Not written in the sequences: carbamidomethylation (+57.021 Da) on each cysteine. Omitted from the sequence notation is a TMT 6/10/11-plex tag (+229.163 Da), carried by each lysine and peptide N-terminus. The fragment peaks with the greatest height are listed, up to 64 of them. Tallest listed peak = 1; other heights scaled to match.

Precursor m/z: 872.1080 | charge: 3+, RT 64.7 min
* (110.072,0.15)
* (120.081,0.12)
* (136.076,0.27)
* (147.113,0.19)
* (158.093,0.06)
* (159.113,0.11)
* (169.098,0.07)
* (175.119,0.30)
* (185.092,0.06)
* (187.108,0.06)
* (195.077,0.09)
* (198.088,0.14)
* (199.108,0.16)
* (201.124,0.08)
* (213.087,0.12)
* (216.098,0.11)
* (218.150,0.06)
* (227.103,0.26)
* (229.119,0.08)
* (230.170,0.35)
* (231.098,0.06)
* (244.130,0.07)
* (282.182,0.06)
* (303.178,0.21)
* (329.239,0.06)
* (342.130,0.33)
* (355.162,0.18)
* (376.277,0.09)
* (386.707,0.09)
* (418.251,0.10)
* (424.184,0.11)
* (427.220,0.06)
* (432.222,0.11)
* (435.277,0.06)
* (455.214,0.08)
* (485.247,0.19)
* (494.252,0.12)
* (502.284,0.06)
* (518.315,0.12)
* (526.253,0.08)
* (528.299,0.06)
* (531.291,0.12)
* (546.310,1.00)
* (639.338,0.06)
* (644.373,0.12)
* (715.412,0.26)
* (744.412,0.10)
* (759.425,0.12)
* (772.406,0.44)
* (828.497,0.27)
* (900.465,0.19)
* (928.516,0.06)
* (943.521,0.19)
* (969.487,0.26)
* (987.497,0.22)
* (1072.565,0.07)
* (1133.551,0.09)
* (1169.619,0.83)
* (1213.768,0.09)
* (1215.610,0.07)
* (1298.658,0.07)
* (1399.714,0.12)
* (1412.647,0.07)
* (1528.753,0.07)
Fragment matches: 546.310 [b3+] | 1169.619 [y10+] | 772.406 [b5+] | 230.170 [tag ion] | 342.130 [internal PED] | 175.119 [y1+] | 828.497 [y7+] | 715.412 [y6+] | 227.103 [internal PE] | 969.487 [b7-H2O+] | 987.497 [b7+] | 303.178 [y2+] | 900.465 [b6+] | 943.521 [y8+] | 355.162 [internal QPE] | 199.108 [internal PE-CO] | 198.088 [internal QS-H2O] | 213.087 [internal ET-H2O] | 531.291 [y4+] | 644.373 [y5+] | 1399.714 [y12+] | 518.315 [a3+] | 159.113 [internal SV-CO] | 216.098 [internal QS] | 432.222 [y3+] | 418.251 [b2+] | 744.412 [a5+] | 201.124 [internal VE-CO] | 526.253 [internal PEDIA] | 455.214 [internal PEDI] | 229.119 [internal VE] | 1528.753 [y13+] | 1072.565 [y9+] | 169.098 [internal SV-H2O] | 1215.610 [b9+] | 1298.658 [y11+] | 187.108 [internal SV] | 158.093 [y1-NH3+] | 528.299 [b3-H2O+] | 231.098 [internal ET] | 639.338 [internal PEDIAL]
Candidate peptides: {"STQPEQSVETEPEDIALVEQR": "near certain"}
Calculated mass: 2613.2973 Da
Precursor error: +1.9 ppm
Explained intensity: 77%
Backbone bonds with an ion: 18 of 20
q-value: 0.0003
Neutral mass: 2613.302 Da
Cleavage: one end was not made by the enzyme

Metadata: The sample was prepared from Drosophila melanogaster. Sample conditions: extract: iPOND streptavidin pull-down of EdU-labelled nascent chromatin; multiplexed conditions: EdU pulse and thymidine chase replicates. Digest: trypsin. Ion dissociation was performed by HCD.